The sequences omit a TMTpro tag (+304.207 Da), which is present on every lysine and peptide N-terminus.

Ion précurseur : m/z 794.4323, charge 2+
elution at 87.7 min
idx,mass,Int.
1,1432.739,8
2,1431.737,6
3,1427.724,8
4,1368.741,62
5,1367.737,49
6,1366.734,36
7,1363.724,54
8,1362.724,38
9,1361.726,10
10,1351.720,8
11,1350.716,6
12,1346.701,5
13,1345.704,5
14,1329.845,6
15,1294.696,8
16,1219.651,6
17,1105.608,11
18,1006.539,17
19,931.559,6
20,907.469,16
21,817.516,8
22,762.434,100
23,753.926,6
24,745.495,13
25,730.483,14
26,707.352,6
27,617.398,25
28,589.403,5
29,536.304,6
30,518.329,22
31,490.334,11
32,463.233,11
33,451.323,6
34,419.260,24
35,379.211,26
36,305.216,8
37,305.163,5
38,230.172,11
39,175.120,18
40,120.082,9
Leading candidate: NVVLSGGSTM(+15.99)FR
Probability: 99%
Theoretical neutral mass: 1586.8411 Da; Mass error: +5.6 ppm; Backbone bonds with an ion: 7 of 11; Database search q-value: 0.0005; Species: Mus musculus; Observed mass: 1586.850 Da; Residues whose order the peaks leave open: S8-F11
Explained peaks: 762.434 is prec-CH4SO++, 617.398 is b3, 419.260 is b1, 518.329 is b2, 175.120 is y1, 1006.539 is y10-CH4SO, 907.469 is y9-CH4SO, 730.483 is b4, 490.334 is a2, 1105.608 is y11-CH4SO, 120.082 is immonium F, 817.516 is b5, 305.216 is intact tag, 707.352 is y7-CH4SO, 931.559 is b7, 589.403 is a3, 305.163 is y2-NH3

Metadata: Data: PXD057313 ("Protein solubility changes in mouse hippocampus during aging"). organism=Mus musculus. Conditions of this sample: run type: fraction series; material: hippocampus; fraction: 9. The sample was digested using trypsin. Recorded with HCD fragmentation (instrument: Orbitrap Exploris 480).